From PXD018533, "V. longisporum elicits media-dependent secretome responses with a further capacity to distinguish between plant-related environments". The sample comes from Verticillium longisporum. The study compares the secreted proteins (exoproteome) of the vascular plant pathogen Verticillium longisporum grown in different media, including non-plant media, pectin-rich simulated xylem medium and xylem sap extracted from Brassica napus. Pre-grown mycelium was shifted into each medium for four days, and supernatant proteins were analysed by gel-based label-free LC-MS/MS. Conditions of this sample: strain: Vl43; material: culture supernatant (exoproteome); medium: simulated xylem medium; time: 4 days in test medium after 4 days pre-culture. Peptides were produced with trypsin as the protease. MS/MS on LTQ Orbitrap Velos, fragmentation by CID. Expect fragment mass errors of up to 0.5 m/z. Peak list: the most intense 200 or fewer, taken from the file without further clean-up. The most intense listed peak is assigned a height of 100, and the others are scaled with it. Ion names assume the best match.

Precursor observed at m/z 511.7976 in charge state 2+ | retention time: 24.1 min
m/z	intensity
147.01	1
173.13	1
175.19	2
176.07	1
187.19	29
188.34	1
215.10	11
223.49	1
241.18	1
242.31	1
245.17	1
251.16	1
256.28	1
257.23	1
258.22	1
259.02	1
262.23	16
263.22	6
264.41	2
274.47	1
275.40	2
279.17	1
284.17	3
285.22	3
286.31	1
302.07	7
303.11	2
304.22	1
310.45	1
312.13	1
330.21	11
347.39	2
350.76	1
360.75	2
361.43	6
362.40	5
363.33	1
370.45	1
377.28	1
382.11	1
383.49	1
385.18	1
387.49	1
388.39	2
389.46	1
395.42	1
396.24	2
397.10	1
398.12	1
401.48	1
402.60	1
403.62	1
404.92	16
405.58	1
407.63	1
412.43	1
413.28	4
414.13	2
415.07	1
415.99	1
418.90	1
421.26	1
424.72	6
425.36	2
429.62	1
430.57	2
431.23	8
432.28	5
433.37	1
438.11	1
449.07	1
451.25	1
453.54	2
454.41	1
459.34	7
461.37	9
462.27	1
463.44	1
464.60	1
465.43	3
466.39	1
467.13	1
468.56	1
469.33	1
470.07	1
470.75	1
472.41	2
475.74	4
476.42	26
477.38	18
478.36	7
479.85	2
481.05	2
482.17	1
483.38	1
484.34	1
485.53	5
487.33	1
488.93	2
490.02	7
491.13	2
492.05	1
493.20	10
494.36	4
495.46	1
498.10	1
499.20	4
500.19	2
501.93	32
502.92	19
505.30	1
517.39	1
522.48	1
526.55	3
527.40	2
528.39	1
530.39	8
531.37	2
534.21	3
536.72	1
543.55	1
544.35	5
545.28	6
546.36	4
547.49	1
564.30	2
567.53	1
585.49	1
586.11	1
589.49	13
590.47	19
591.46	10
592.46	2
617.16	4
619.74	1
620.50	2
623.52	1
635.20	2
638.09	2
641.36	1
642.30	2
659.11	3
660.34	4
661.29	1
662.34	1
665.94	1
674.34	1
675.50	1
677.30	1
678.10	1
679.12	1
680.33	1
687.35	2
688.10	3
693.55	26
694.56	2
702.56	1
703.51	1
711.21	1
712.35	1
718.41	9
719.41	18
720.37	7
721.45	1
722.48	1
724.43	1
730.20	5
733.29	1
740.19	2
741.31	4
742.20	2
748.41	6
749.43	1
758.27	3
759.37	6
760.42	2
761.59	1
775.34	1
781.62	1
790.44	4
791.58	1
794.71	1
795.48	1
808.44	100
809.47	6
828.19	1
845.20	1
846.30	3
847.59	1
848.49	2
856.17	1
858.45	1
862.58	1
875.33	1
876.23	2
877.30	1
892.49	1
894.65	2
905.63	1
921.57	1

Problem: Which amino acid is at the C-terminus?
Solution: Lysine, i.e. K.

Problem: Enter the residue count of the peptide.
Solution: Its length is 9 residues.

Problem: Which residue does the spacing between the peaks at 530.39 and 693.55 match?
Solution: With a residue mass of 163.06, tyrosine (Y) matches the gap of 163.16.

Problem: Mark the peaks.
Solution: {"388.39": "y3+ +LKK", "459.34": "y4+ +A", "530.39": "y5+ +A", "693.55": "y6+ +Y", "808.44": "y7+ +D", "404.92": "y7++", "461.37": "y8++ +L", "215.10": "b2+ +TL", "330.21": "b3+ +D", "493.20": "b4+ +Y", "748.41": "b7+ +AAL", "790.44": "y7-H2O+", "187.19": "a2+", "389.46": "y3+ 13C", "494.36": "b4+ 13C", "531.37": "y5+ 13C", "694.56": "y6+ 13C", "749.43": "b7+ 13C", "791.58": "y7-H2O+ 13C", "809.47": "y7+ 13C"}

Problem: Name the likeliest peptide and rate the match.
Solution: TLDYAALKK (confidence 0.99)

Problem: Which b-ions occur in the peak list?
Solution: b2, b3, b4 and b7.